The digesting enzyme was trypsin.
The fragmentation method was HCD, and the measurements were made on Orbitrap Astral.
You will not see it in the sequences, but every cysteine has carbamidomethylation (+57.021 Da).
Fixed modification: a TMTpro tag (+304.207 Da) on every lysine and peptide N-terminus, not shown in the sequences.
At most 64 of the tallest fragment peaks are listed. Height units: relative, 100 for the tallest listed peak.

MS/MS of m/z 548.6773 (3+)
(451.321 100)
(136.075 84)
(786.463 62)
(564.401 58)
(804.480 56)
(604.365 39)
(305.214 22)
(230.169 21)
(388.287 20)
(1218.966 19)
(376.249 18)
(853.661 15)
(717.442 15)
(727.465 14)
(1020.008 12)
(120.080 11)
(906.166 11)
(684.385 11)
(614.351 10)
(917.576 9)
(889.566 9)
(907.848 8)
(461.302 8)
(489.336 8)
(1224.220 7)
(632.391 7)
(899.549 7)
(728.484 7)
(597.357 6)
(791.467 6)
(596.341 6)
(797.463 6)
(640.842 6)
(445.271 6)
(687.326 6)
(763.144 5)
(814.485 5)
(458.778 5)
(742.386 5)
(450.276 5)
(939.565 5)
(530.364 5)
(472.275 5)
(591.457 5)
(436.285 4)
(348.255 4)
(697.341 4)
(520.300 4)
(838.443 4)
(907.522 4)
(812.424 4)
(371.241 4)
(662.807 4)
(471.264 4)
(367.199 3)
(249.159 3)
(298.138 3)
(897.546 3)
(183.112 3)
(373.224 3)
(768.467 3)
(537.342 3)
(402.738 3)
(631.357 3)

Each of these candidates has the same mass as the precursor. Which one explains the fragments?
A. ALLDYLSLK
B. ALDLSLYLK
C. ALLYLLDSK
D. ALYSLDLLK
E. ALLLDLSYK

B - ALDLSLYLK. Matches among the b and y ions: 5 for A, 9 for B, 3 for C, 4 for D and 4 for E.

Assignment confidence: almost certain
Fragment annotation: 451.321: y1 | 136.075: imm Y | 786.463: b5-H2O | 564.401: y2 | 804.480: b5 | 604.365: b3 | 305.214: whole tag | 376.249: b1 | 717.442: b4 | 727.465: y3 | 917.576: b6 | 889.566: a6 | 489.336: b2 | 899.549: b6-H2O | 348.255: a1